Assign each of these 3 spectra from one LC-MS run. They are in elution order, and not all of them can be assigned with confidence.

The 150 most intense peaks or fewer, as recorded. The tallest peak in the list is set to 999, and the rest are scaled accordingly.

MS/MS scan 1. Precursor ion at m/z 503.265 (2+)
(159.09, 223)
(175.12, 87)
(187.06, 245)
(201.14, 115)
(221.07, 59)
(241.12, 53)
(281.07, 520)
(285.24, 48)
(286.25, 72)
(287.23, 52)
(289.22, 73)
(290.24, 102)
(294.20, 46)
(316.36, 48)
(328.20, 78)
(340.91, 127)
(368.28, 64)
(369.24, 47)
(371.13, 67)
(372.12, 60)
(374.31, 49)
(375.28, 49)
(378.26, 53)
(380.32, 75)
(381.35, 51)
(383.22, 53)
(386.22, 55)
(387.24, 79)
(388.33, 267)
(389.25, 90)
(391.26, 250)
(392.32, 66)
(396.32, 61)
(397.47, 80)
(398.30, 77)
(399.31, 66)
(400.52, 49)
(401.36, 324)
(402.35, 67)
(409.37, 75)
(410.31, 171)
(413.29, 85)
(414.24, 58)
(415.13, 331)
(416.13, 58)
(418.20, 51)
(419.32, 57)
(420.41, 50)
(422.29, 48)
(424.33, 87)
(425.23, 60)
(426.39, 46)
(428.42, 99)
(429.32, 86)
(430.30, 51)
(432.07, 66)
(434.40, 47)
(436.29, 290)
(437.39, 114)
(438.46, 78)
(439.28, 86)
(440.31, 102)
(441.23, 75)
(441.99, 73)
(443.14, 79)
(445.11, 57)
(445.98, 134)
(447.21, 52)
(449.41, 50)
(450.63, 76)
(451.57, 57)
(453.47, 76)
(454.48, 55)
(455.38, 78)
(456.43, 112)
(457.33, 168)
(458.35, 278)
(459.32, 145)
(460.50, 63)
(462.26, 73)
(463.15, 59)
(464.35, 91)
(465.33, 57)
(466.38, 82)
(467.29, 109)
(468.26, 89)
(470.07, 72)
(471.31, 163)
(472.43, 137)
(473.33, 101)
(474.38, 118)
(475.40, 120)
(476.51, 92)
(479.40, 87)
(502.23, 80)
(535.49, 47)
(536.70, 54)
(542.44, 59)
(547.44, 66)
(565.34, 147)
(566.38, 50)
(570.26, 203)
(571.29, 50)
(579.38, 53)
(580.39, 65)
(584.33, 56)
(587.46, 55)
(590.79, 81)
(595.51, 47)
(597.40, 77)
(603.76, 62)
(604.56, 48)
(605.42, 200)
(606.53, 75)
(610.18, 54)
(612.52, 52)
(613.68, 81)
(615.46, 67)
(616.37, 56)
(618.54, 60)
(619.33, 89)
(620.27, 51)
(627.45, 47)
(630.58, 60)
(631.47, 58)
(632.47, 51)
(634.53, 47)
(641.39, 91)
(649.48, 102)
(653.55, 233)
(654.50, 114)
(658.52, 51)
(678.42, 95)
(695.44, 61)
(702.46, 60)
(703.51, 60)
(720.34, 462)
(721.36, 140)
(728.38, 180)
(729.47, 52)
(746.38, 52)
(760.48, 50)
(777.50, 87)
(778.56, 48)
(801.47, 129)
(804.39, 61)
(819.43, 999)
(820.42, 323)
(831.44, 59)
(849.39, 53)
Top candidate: SVVDTLTDR
Posterior probability: 0.90
Theoretical neutral mass: 1004.5138 Da
Neutral mass: 1004.515 Da
Annotated peaks: 159.09 = a2+, 175.12 = y1+, 187.06 = b2+, 286.25 = b3+, 290.24 = y2+, 391.26 = y3+, 392.32 = y3+ isotope, 401.36 = b4+, 402.35 = b4+ isotope, 410.31 = y7++, 597.40 = b6-H2O+, 605.42 = y5+, 606.53 = y5+ isotope, 615.46 = b6+, 720.34 = y6+, 721.36 = y6+ isotope, 801.47 = y7-H2O+, 819.43 = y7+, 820.42 = y7+ isotope, 831.44 = b8+

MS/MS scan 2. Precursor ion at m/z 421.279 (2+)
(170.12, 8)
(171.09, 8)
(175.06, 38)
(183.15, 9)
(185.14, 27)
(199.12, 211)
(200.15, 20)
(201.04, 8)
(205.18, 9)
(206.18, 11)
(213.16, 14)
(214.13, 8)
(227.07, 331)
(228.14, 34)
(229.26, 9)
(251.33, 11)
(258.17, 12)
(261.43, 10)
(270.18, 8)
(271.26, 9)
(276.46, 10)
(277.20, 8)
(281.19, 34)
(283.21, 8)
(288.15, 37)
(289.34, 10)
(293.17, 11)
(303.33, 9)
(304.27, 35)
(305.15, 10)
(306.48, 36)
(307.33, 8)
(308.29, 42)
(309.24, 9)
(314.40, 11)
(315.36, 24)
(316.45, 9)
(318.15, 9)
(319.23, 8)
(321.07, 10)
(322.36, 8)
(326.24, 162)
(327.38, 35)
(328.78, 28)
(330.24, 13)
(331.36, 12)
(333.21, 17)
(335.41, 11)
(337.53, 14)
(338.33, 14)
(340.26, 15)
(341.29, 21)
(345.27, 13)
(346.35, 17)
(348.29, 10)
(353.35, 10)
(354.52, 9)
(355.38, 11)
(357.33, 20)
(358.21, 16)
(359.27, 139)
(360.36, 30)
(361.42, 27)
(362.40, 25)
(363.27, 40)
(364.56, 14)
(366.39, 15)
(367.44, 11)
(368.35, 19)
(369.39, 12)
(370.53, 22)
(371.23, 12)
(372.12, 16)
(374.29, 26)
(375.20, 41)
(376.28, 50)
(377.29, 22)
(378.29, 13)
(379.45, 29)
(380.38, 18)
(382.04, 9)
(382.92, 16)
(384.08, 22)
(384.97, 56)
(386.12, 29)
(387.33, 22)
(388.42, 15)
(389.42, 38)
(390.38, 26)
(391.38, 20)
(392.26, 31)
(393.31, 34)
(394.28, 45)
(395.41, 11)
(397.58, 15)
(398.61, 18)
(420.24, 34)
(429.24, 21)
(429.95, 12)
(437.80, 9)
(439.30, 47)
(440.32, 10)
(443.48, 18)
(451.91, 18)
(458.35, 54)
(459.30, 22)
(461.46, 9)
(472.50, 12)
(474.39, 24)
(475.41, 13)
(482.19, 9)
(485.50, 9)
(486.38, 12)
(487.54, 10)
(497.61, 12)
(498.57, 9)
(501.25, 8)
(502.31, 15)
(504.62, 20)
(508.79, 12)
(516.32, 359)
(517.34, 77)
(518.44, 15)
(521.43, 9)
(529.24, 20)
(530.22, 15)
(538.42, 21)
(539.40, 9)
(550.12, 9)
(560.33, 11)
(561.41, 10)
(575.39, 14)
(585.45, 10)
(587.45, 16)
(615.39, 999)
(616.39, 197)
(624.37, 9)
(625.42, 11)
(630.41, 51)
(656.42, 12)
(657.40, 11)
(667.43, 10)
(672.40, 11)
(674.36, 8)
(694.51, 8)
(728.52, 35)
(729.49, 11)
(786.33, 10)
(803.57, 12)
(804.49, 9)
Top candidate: ILVIVER
Posterior probability: 0.75
Lower-ranked matches: another sequence or form - 0.25
Neutral mass: 840.543 Da
Annotated peaks: 175.06 = y1+, 199.12 = a2+, 227.07 = b2+, 304.27 = y2+, 326.24 = b3+, 439.30 = b4+, 440.32 = b4+ isotope, 516.32 = y4+, 517.34 = y4+ isotope, 538.42 = b5+, 539.40 = b5+ isotope, 615.39 = y5+, 616.39 = y5+ isotope, 728.52 = y6+, 729.49 = y6+ isotope

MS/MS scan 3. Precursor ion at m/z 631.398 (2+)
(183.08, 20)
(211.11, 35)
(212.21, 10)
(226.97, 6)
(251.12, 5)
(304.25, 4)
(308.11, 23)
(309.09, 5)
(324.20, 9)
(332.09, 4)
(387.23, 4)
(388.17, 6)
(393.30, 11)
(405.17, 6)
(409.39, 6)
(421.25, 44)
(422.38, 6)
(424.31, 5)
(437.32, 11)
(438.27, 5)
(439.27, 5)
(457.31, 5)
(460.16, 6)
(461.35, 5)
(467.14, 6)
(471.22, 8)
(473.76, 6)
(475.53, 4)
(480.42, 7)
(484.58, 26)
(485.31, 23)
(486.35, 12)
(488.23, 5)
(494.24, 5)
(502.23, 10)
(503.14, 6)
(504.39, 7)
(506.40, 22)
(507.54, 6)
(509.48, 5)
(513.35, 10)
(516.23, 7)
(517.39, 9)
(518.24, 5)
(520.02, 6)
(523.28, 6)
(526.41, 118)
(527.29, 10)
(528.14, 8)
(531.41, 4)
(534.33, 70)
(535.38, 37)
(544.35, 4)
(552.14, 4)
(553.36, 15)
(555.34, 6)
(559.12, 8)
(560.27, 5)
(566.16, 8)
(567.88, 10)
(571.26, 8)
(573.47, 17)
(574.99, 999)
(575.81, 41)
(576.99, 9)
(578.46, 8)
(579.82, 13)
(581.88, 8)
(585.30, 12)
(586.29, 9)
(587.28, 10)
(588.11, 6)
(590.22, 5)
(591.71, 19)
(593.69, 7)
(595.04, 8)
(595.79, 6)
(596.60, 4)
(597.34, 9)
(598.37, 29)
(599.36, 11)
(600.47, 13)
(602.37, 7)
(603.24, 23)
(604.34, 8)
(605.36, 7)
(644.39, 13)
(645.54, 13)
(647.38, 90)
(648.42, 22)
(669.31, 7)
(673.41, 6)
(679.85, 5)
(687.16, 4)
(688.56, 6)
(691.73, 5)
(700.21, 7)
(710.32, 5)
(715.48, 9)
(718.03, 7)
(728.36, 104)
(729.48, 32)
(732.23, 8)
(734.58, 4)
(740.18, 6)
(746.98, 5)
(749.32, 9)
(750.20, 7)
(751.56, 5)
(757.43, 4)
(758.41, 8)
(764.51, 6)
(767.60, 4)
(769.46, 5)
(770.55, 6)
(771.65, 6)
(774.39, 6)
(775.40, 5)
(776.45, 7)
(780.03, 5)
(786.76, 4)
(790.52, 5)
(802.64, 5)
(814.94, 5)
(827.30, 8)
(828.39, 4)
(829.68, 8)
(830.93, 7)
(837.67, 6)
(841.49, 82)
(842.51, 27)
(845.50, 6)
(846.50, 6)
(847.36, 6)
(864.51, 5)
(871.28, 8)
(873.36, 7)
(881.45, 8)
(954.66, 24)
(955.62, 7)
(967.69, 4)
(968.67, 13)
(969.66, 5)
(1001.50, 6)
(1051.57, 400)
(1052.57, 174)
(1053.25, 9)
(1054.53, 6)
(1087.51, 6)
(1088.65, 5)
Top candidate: IPPILLPLTER
Posterior probability: 0.95
Theoretical neutral mass: 1260.7806 Da
Neutral mass: 1260.781 Da
Annotated peaks: 211.11 = b2+, 308.11 = b3+, 421.25 = b4+, 422.38 = b4+ isotope, 506.40 = a5+, 526.41 = y9++, 534.33 = b5+, 574.99 = y10++, 598.37 = y5-NH3+, 599.36 = y5-NH3+ isotope, 647.38 = b6+, 648.42 = b6+ isotope, 728.36 = y6+, 729.48 = y6+ isotope, 841.49 = y7+, 842.51 = y7+ isotope, 954.66 = y8+, 955.62 = y8+ isotope, 1051.57 = y9+, 1052.57 = y9+ isotope

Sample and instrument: Sample organism: Trypanosoma cruzi Dm28c. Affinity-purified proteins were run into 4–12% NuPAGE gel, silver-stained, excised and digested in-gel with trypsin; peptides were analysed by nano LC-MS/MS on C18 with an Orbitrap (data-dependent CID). enzyme=trypsin. Instrument of acquisition: LTQ Orbitrap XL ETD. MS2 resolution: low (0.5 m/z tolerance).